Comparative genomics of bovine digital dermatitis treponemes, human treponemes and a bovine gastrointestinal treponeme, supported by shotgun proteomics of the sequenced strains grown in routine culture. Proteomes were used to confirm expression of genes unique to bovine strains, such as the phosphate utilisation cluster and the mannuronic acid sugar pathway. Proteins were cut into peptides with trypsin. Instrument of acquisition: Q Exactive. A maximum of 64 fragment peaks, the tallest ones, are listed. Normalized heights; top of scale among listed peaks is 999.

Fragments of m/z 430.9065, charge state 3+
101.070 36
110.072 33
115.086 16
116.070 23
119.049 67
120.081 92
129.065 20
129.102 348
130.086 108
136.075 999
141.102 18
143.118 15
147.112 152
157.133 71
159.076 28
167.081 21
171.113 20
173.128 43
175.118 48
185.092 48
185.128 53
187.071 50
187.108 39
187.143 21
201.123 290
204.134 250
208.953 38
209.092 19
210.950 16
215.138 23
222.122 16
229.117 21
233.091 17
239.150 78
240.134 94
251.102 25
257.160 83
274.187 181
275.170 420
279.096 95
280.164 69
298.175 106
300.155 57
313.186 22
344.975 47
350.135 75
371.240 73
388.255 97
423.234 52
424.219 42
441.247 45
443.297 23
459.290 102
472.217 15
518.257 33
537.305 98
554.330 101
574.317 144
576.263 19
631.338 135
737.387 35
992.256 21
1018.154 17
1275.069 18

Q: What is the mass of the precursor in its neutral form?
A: From (m/z − 1.00728) × 3 we get 1289.698 Da.

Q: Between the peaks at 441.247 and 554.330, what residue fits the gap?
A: The gap is 113.083, which matches leucine or isoleucine (L/I), residue mass 113.084.

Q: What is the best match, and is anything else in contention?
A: KQPSIYDAIAGK [99%]

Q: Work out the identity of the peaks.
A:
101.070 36 imm Q
110.072 33 ?
115.086 16 ?
116.070 23 ?
119.049 67 ?
120.081 92 b2-H2O^2
129.065 20 AG internal
129.102 348 y1-H2O
130.086 108 y1-NH3
136.075 999 imm Y
141.102 18 ?
143.118 15 ?
147.112 152 y1
157.133 71 AI-CO internal
159.076 28 DA-CO internal
167.081 21 PS-H2O internal
171.113 20 ?
173.128 43 SI-CO internal
175.118 48 ?
185.092 48 PS internal
185.128 53 AI internal
187.071 50 DA internal
187.108 39 y2-NH3
187.143 21 ?
201.123 290 SI internal
204.134 250 y2
208.953 38 ?
209.092 19 ?
210.950 16 ?
215.138 23 ?
222.122 16 ?
229.117 21 ?
233.091 17 ?
239.150 78 b2-H2O
240.134 94 b2-NH3
251.102 25 YD-CO internal
257.160 83 b2
274.187 181 ?
275.170 420 y3
279.096 95 YD internal
280.164 69 PSI-H2O internal
298.175 106 PSI internal
300.155 57 DAI internal
313.186 22 AIAG internal
344.975 47 ?
350.135 75 YDA internal
371.240 73 ?
388.255 97 y4
423.234 52 b4-H2O
424.219 42 b4-NH3
441.247 45 b4
443.297 23 ?
459.290 102 y5
472.217 15 ?
518.257 33 ?
537.305 98 b5-NH3
554.330 101 b5
574.317 144 y6
576.263 19 PSIYD internal
631.338 135 ?
737.387 35 y7
992.256 21 ?
1018.154 17 ?
1275.069 18 ?

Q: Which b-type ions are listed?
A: b2, b4 and b5.

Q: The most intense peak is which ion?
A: It is imm Y at m/z 136.075: the immonium ion of tyrosine.

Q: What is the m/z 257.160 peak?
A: At m/z 257.160 the ion is b2, which denotes the first 2 residues (KQ), charge 1+.

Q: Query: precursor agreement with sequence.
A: The calculated m/z is 430.9066, so the error is -0.2 ppm.